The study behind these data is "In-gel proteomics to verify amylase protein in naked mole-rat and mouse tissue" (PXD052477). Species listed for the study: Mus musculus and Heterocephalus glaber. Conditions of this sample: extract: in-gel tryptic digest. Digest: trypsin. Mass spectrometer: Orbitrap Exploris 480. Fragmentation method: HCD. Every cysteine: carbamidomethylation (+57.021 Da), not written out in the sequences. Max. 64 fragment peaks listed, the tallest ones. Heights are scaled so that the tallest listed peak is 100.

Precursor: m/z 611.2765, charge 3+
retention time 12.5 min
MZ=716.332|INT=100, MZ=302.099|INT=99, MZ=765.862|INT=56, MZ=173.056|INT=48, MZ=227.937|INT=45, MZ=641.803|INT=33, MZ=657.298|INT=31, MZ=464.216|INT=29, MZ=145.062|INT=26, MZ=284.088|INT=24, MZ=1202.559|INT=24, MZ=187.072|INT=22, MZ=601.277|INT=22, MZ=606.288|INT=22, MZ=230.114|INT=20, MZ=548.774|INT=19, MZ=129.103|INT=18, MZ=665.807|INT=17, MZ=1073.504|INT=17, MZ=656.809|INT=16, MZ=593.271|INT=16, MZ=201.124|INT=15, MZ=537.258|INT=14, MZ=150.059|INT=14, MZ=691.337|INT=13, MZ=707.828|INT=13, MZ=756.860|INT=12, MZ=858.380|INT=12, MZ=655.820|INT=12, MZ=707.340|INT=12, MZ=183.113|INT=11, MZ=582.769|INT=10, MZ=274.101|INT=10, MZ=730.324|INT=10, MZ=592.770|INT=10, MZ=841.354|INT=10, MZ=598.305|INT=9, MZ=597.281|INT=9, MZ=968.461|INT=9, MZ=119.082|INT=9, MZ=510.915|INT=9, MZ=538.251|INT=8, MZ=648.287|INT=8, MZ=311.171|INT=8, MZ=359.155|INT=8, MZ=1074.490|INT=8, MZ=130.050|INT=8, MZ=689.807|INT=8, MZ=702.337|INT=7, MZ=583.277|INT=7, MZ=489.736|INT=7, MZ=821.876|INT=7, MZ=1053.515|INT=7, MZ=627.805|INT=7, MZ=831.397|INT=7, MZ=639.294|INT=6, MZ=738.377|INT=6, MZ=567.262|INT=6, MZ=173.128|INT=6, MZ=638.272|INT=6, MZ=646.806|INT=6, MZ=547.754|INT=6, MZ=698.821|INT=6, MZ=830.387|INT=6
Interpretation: DGEVTQESKQEHKDAM, 99%
Modifications: none | Mass error: +1.2 ppm
Peak labels: {"150.06": "y1", "464.22": "y4", "601.28": "y5", "730.32": "y6", "858.38": "y7", "1073.50": "y9", "537.26": "y9++", "1202.56": "y10", "665.81": "y11++", "716.33": "y12++", "765.86": "y13++", "510.92": "y13+++", "830.39": "y14++", "173.06": "b2", "302.10": "b3", "841.35": "y7-NH3", "968.46": "y8-H2O", "592.77": "y10-H2O++", "593.27": "y10-NH3++", "656.81": "y11-H2O++", "657.30": "y11-NH3++", "756.86": "y13-H2O++", "821.88": "y14-NH3++", "284.09": "b3-H2O", "145.06": "a2", "274.10": "a3", "173.13": "int(VT-CO)", "183.11": "int(VT-H2O)", "187.07": "int(GE)", "201.12": "int(VT)", "230.11": "int(TQ)", "359.16": "int(TQE)"}